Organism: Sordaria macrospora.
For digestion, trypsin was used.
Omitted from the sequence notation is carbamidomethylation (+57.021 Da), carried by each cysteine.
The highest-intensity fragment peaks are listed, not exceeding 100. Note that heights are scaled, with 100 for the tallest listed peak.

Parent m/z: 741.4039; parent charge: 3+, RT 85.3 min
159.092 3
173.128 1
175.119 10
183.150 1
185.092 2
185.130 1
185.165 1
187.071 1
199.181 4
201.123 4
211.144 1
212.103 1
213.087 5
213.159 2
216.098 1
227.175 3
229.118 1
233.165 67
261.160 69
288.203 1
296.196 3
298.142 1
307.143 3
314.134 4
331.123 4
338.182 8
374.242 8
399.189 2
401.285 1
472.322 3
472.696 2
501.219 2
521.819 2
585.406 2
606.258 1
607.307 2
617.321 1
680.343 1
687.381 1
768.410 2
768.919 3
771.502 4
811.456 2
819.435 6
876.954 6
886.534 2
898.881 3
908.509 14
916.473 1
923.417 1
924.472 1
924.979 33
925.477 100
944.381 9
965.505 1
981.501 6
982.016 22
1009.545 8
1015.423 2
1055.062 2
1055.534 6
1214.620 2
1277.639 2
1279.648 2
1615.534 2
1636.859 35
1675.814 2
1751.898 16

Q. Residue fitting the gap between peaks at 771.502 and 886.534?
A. The gap amounts to 115.032; the matching residue is aspartate (D) at residue mass 115.027.

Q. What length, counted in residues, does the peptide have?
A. The peptide has 19 residues.

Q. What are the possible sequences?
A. LFLPDTYQSDRDSVLALLR, 90%

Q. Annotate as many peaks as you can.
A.
m/z 261.16: b2
m/z 233.17: a2
m/z 1636.86: y14
m/z 924.98: y16++
m/z 1751.90: y15
m/z 175.12: y1
m/z 374.24: b3
m/z 981.50: y17++
m/z 213.09: int(PD)
m/z 331.12: int(QSD)
m/z 314.13: int(PDT)
m/z 771.50: y7
m/z 199.18: int(LL-CO)
m/z 227.18: int(LL)
m/z 472.32: y4
m/z 585.41: y5
m/z 185.09: int(PD-CO)
m/z 768.41: y13++
m/z 213.16: int(VL)
m/z 886.53: y8
m/z 521.82: y9++
m/z 1055.06: y18++
m/z 401.29: y3
m/z 687.38: b6
m/z 916.47: y16-NH3++
m/z 211.14: int(LP)
m/z 288.20: y2
m/z 216.10: int(QS)
m/z 185.13: int(LA)
m/z 183.15: int(LP-CO)
m/z 185.17: int(VL-CO)

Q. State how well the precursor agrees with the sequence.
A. The calculated value is m/z 741.3987, and the resulting error is +7.0 ppm.

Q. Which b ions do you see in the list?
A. b2, b3 and b6.

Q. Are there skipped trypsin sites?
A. Uncut after R11; total 1.